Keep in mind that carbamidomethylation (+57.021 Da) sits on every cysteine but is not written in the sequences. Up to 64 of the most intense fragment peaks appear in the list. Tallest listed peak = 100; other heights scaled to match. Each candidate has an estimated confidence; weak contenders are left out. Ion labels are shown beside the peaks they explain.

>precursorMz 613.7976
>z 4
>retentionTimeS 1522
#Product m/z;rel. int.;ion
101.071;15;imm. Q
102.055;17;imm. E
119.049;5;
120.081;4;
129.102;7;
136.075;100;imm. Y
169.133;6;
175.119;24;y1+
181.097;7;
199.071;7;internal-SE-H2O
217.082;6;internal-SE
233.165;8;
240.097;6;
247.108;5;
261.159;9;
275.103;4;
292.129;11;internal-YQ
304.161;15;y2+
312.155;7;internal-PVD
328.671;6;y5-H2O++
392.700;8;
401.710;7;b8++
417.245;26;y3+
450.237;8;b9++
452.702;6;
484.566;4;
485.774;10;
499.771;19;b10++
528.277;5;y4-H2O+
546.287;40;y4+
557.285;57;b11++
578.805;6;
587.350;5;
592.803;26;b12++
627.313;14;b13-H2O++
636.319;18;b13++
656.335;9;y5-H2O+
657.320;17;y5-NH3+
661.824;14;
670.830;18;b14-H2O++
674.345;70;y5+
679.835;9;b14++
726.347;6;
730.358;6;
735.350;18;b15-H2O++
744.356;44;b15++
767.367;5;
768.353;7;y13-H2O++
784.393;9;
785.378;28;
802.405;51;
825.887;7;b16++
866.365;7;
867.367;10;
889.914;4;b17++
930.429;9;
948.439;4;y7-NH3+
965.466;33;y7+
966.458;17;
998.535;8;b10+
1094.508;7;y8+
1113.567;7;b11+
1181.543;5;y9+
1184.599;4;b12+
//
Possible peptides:
1. SKRQTSGGPVDASSEYQQELER	99%
Molecular formula: C100H162N32O40
Monoisotopic mass: 2451.1626 Da
Precursor mass error: -0.5 ppm
Matched intensity: 73%
Backbone bonds with an ion: 14 of 21
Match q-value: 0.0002
Protein match: ATP synthase peripheral stalk subunit F6, mitochondrial (ATP5PF, P18859)
Protein positions: 52-73
Precursor neutral mass: 2451.161 Da

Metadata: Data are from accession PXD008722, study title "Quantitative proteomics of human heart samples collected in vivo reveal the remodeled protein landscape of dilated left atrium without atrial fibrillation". Sample species: Homo sapiens. Experimental condition: material: right atrium biopsy; clinical group: mitral valve regurgitation; fraction: 3. Proteins were subjected to digestion with trypsin. The mass spectrometer used was Q Exactive, with HCD as the fragmentation method.